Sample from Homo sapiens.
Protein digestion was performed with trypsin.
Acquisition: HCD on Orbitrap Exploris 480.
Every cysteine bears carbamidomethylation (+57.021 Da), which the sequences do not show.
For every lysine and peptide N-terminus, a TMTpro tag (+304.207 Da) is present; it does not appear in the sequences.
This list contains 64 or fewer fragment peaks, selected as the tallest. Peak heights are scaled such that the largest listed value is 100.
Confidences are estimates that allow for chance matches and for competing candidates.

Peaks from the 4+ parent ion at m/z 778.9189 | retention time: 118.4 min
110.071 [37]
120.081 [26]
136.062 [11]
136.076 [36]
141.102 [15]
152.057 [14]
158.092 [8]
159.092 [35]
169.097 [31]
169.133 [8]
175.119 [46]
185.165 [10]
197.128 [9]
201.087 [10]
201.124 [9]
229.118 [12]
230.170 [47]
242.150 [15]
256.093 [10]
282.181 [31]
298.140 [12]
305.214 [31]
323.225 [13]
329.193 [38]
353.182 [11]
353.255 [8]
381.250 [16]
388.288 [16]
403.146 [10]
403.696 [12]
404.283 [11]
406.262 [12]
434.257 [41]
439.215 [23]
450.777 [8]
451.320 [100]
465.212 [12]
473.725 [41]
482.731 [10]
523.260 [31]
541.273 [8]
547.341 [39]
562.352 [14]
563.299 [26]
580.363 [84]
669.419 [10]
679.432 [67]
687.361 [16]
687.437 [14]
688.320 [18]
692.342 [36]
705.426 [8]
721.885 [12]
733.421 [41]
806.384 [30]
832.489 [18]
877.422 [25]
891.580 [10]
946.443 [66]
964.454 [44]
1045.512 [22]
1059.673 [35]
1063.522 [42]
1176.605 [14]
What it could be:
1) EEENASVIDSAELQAYPALVVEK, 0.99
Mods: only the fixed ones
Formula: C125[13C]14H224N28[15N]4O47
Matched intensity: 57%
Cleavages seen: 14 of 22
Protein: DNA-dependent protein kinase catalytic subunit (PRKDC, P78527)
Protein's organism: Homo sapiens
Residues whose order the peaks leave open: D9-A11, E12-Y16, P17-A18, L19-V20
Matched peaks: [(136.076, "Imm-Y"), (141.102, "PA-CO internal"), (169.097, "PA internal"), (201.087, "AE internal"), (201.124, "ID-CO internal"), (229.118, "ID internal"), (242.150, "LQ internal"), (282.181, "PAL internal"), (305.214, "tag ion"), (381.250, "PALV internal"), (403.146, "DSAE internal"), (406.262, "a1"), (434.257, "b1"), (451.320, "y1"), (562.352, "y2-H2O"), (563.299, "b2"), (580.363, "y2"), (679.432, "y3"), (692.342, "b3"), (806.384, "b4"), (832.489, "y12++"), (877.422, "b5"), (891.580, "y5"), (946.443, "b6-H2O"), (964.454, "b6"), (1045.512, "b7-H2O"), (1059.673, "y7"), (1063.522, "b7"), (1176.605, "b8")]